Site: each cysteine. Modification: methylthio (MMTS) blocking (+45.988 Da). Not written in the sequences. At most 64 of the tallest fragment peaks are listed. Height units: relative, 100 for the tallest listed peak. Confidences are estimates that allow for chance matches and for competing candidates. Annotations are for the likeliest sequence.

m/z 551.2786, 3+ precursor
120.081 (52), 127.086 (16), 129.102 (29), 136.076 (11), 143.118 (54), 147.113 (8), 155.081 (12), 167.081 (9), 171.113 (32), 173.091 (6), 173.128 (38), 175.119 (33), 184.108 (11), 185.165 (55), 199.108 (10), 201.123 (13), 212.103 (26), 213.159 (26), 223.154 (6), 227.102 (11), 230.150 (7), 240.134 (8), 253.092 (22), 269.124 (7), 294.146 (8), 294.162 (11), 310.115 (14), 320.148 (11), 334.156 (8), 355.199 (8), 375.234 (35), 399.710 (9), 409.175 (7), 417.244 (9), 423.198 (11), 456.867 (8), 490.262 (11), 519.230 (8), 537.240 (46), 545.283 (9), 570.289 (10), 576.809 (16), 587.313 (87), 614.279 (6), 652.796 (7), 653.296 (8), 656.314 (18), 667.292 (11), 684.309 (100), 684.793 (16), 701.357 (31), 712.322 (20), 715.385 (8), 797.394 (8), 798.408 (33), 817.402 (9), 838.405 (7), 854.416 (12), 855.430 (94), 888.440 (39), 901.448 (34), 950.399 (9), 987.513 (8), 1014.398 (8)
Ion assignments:
175.119  y(1)
375.234  y(3)
490.262  y(4)
587.313  y(5)
294.162  y(5)(2+)
701.357  y(6)
798.408  y(7)
399.710  y(7)(2+)
855.430  y(8)
253.092  b(2)
310.115  b(3)
423.198  b(4)
212.103  b(4)(2+)
537.240  b(5)
269.124  b(5)(2+)
684.309  b(6)
797.394  b(7)
854.416  b(8)
570.289  y(5)-NH3
838.405  y(8)-NH3
519.230  b(5)-H2O
656.314  a(6)
127.086  int GP-CO
143.118  int GL-CO
155.081  int GP
171.113  int GL
173.128  int SI-CO
201.123  int SI
120.081  immonium F
Proposed sequence: DHGLNFIGPNPDSIR (99%)
Modifications: none
Chemical formula: C72H110N22O23
Theoretical neutral mass: 1650.8114 Da
Mass error: +1.5 ppm
Bonds covered: 12 of 14
Neutral mass: 1650.814 Da
Stretches of unproven order: D1-H2, S13-I14

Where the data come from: Sample from Marchantia polymorpha. The proteins underwent trypsin digestion. Spectra were acquired by HCD fragmentation; the instrument was Orbitrap Exploris 480.